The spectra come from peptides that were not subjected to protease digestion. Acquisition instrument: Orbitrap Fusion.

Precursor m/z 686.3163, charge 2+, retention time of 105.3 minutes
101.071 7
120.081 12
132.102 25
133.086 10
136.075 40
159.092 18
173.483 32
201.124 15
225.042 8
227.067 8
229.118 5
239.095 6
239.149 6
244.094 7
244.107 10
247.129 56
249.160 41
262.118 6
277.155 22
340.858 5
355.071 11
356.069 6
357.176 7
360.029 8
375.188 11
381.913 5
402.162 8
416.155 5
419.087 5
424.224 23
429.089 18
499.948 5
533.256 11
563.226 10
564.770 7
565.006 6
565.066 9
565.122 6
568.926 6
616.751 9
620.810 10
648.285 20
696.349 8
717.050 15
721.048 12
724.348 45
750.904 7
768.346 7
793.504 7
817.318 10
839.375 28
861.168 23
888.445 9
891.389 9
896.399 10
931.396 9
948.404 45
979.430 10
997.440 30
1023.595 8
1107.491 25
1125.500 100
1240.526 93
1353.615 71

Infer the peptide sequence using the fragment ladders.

At charge 2+, a precursor m/z of 686.3163 gives a neutral mass of 1370.618 Da.

From the C-terminus, the y series, with water plus one proton (19.018) as its origin:
y1 132.102: +113.084 = L/I
y2 247.129: +115.027 = D
y3 375.188: +128.059 = Q
y5 533.256: +158.068 = maybe A + S, or G + T; order not shown
y6 648.285: +115.029 = D
y8 891.389: +243.104 = maybe D + K, or D + Q, or E + N, or G + W; order not shown
y9 948.404: +57.015 = G
From the end of the y ladder to the whole peptide (MH+): 423.22 = an open gap

Stepping through the b ions from the N-terminus, beginning from a proton (1.007):
b2 277.155: +276.148 = maybe L/I + Y; order not shown
b3 424.224: +147.069 = F
b ion 724.348: +300.124 = maybe H + Y, or N + W; order not shown
b ion 839.375: +115.027 = D
b ion 896.399: +57.024 = G
b ion 997.440: +101.041 = T
b ion 1125.500: +128.060 = Q
b ion 1240.526: +115.026 = D
From the last b ion up to MH+ less water: 113.09 = L/I

The steps fix (276.148 Da)FG(243.104 Da)DGTQDL, where a mass stands for residues that they leave open. Any L could be I.

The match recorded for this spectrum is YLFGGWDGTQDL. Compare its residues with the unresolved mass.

- YL: calculated 276.147, observed 276.148
- GW: calculated 243.101, observed 243.104
Calculated mass 1370.614 Da; observed 1370.618 Da.

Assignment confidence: near certain, 99%
Fragment assignments:
* 132.10 = y1+
* 247.13 = y2+
* 375.19 = y3+
* 533.26 = y5+
* 648.29 = y6+
* 891.39 = y8+
* 948.40 = y9+
* 277.16 = b2+
* 424.22 = b3+
* 724.35 = b6+
* 839.38 = b7+
* 896.40 = b8+
* 997.44 = b9+
* 1125.50 = b10+
* 1240.53 = b11+
* 229.12 = y2-H2O+
* 357.18 = y3-H2O+
* 979.43 = b9-H2O+
* 1107.49 = b10-H2O+
* 249.16 = a2+
* 696.35 = a6+
* 244.09 = int QD
* 244.11 = int GW
* 262.12 = int FGG
* 402.16 = int DGTQ
* 416.16 = int GGWD
* 101.07 = Q immonium
* 120.08 = F immonium
* 136.08 = Y immonium
* 159.09 = W immonium